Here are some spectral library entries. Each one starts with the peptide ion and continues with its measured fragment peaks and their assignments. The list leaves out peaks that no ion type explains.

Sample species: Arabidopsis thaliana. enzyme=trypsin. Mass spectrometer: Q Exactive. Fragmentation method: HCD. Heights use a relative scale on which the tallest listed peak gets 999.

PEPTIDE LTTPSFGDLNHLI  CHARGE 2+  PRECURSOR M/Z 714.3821
```text
m/z=110.072, I=431 immonium H
m/z=120.081, I=181 immonium F
m/z=132.102, I=106 y1
m/z=187.145, I=231 a2
m/z=197.129, I=869 b2-H2O
m/z=215.140, I=234 b2
m/z=227.176, I=55 y2-H2O
m/z=245.187, I=63 y2
m/z=268.131, I=46 int. TPS-H2O
m/z=274.122, I=305 int. SFG-H2O
m/z=286.142, I=145 int. TPS
m/z=292.133, I=999 int. SFG
m/z=298.176, I=546 b3-H2O
m/z=365.195, I=131 int. LNH
m/z=382.247, I=217 y3
m/z=496.294, I=61 y4
m/z=556.792, I=274 y10²⁺
m/z=781.432, I=130 y7
m/z=928.492, I=224 y8
m/z=1015.526, I=233 y9
m/z=1112.583, I=369 y10
```
Confidence: 0.99

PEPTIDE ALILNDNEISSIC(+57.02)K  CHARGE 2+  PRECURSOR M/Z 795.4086
```text
m/z=129.103, I=695 y1-H2O
m/z=130.087, I=112 y1-NH3
m/z=147.113, I=224 y1
m/z=157.134, I=675 a2
m/z=185.129, I=999 b2
m/z=289.132, I=74 y2-H2O
m/z=298.213, I=711 b3
m/z=307.143, I=615 y2
m/z=312.156, I=259 int. EIS-H2O
m/z=330.167, I=134 int. EIS
m/z=420.230, I=174 y3
m/z=473.162, I=146 int. NDNE
m/z=507.262, I=316 y4
m/z=594.294, I=839 y5
m/z=707.381, I=340 y6
m/z=836.419, I=152 y7
m/z=950.463, I=245 y8
m/z=1065.491, I=249 y9
m/z=1162.505, I=78 y10-NH3
m/z=1179.538, I=335 y10
m/z=1292.619, I=161 y11
```
Confidence: 0.90

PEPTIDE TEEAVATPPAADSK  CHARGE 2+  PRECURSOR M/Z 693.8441
```text
m/z=129.103, I=167 y1-H2O
m/z=130.087, I=25 y1-NH3
m/z=147.113, I=103 y1
m/z=203.103, I=177 a2
m/z=213.089, I=28 b2-H2O
m/z=231.097, I=339 b2
m/z=234.145, I=38 y2
m/z=242.150, I=32 int. AVA
m/z=254.150, I=192 int. VAT-H2O
m/z=258.110, I=35 int. AAD
m/z=272.161, I=132 int. VAT
m/z=330.130, I=42 int. EEA
m/z=337.187, I=27 int. PPAA
m/z=355.160, I=35 int. PAAD
m/z=360.140, I=187 b3
m/z=413.166, I=39 b4-H2O
m/z=431.175, I=191 b4
m/z=452.216, I=126 int. PPAAD
m/z=512.232, I=42 b5-H2O
m/z=588.306, I=144 y6
m/z=667.345, I=42 y7-H2O
m/z=685.353, I=999 y7
m/z=786.401, I=227 y8
m/z=839.425, I=82 y9-H2O
m/z=857.435, I=244 y9
m/z=956.519, I=126 y10
m/z=1027.547, I=35 y11
```
Confidence: 0.99

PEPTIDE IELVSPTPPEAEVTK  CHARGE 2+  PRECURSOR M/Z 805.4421
```text
m/z=102.055, I=52 immonium E
m/z=129.103, I=79 y1-H2O
m/z=130.086, I=39 y1-NH3
m/z=147.113, I=70 y1
m/z=215.140, I=265 a2
m/z=243.134, I=999 b2
m/z=248.161, I=21 y2
m/z=282.181, I=50 int. LVS-H2O
m/z=286.140, I=199 int. SPT
m/z=300.156, I=306 int. AEV
m/z=300.193, I=83 int. LVS
m/z=312.156, I=44 int. EVT-H2O
m/z=330.168, I=58 int. EVT
m/z=342.205, I=42 int. ELV
m/z=347.230, I=38 y3
m/z=356.219, I=469 b3
m/z=385.207, I=54 int. VSPT
m/z=395.192, I=37 int. PPEA
m/z=427.294, I=64 a4
m/z=429.236, I=55 int. ELVS
m/z=435.732, I=161 y8²⁺
m/z=455.287, I=40 b4
m/z=477.253, I=38 y9-H2O²⁺
m/z=524.239, I=92 int. PPEAE
m/z=547.308, I=56 y5
m/z=578.298, I=21 y11²⁺
m/z=623.305, I=118 int. PPEAEV
m/z=773.410, I=95 y7
m/z=852.448, I=45 y8-H2O
m/z=870.459, I=699 y8
m/z=971.507, I=73 y9
m/z=1050.556, I=35 y10-H2O
m/z=1068.556, I=319 y10
m/z=1155.593, I=226 y11
```
Confidence: 0.99

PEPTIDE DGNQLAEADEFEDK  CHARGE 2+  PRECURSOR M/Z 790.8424
```text
m/z=101.071, I=84 immonium Q
m/z=102.055, I=75 immonium E
m/z=120.081, I=158 immonium F
m/z=129.102, I=280 y1-H2O
m/z=130.086, I=122 y1-NH3
m/z=145.061, I=118 a2
m/z=147.113, I=232 y1
m/z=159.077, I=37 int. AD-CO
m/z=172.071, I=107 int. GN
m/z=173.056, I=296 b2
m/z=185.129, I=41 int. LA
m/z=187.071, I=90 int. AD
m/z=201.087, I=130 int. AE
m/z=214.155, I=38 int. QL-CO
m/z=242.149, I=44 int. QL
m/z=243.110, I=228 int. NQ
m/z=245.077, I=162 int. DE
m/z=262.140, I=452 y2
m/z=269.088, I=225 b3-H2O
m/z=272.124, I=75 int. AEA
m/z=277.118, I=114 int. EF
m/z=287.099, I=558 b3
m/z=298.105, I=73 int. EAD-H2O
m/z=300.130, I=37 int. GNQ
m/z=316.113, I=162 int. EAD
m/z=373.173, I=253 y3-H2O
m/z=391.183, I=270 y3
m/z=397.145, I=155 b4-H2O
m/z=398.130, I=409 b4-NH3
m/z=415.158, I=634 b4
m/z=445.160, I=84 int. EADE
m/z=463.181, I=41 int. ADEF
m/z=500.246, I=37 a5
m/z=510.233, I=78 b5-H2O
m/z=511.214, I=186 b5-NH3
m/z=528.243, I=230 b5
m/z=538.251, I=531 y4
m/z=582.254, I=72 b6-NH3
m/z=599.282, I=41 b6
m/z=638.789, I=65 y11-H2O²⁺
m/z=639.292, I=83 y11-H2O²⁺ iso1
m/z=649.283, I=145 y5-H2O
m/z=667.296, I=398 y5
m/z=782.321, I=391 y6
m/z=853.361, I=562 y7
m/z=982.406, I=472 y8
m/z=1053.440, I=999 y9
m/z=1166.530, I=279 y10
```
Confidence: 0.99